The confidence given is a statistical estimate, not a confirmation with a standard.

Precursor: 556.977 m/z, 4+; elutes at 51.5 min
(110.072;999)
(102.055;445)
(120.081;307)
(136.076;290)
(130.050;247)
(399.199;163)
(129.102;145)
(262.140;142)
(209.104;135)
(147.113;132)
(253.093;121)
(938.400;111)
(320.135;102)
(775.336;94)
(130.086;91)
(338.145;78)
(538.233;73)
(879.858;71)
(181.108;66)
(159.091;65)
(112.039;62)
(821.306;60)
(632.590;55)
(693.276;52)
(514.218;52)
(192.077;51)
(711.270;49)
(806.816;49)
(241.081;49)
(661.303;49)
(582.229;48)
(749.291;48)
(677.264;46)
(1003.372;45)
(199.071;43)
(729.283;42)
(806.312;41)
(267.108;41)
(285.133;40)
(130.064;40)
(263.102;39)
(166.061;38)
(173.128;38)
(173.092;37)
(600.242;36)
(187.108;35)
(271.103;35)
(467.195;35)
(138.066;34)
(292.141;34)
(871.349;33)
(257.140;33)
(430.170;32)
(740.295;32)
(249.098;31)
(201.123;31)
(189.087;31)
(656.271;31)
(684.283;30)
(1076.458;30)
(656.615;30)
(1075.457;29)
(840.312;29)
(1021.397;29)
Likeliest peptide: [+42.0106]-SEAHFDEYEHYNFDHDK
Match probability: 99%
Other contenders: none
Modifications: acetylation on the N-terminus; Formula: C99H125N25O35; Theoretical neutral mass: 2223.8770 Da; Organism: Drosophila melanogaster; Precursor neutral mass: 2223.879 Da; Order not shown by the fragments: F5-D6, N12-D14
Fragment annotation: imm(H) at 110.072, a1 at 102.055, imm(F) at 120.081, imm(Y) at 136.076, b1 at 130.050, y3 at 399.199, y1-H2O at 129.102, y2 at 262.140, internal-AH at 209.104, y1 at 147.113, internal-DH at 253.093, y7 at 938.400, internal-EAH-H2O at 320.135, y6 at 775.336, y1-NH3 at 130.086, internal-EAH at 338.145, y8 2+ at 538.233, y13 2+ at 879.858, internal-AH-CO at 181.108, y14 3+ at 632.590, b6-H2O at 711.270, b2-H2O at 241.081, b8-H2O at 1003.372, b6 at 729.283, internal-EH at 267.108, internal-HF at 285.133, internal-FD at 263.102, y13-NH3 2+ at 871.349, internal-HF-CO at 257.140, internal-YEH at 430.170, y11-NH3 2+ at 740.295, internal-EH-H2O at 249.098, y15 3+ at 656.271, y10 2+ at 684.283, y8 isotope at 1076.458, y8 at 1075.457, b7-H2O at 840.312, b8 at 1021.397

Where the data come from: The sample analysed here came from Drosophila melanogaster. The protease here was trypsin. Acquisition: HCD on Q Exactive.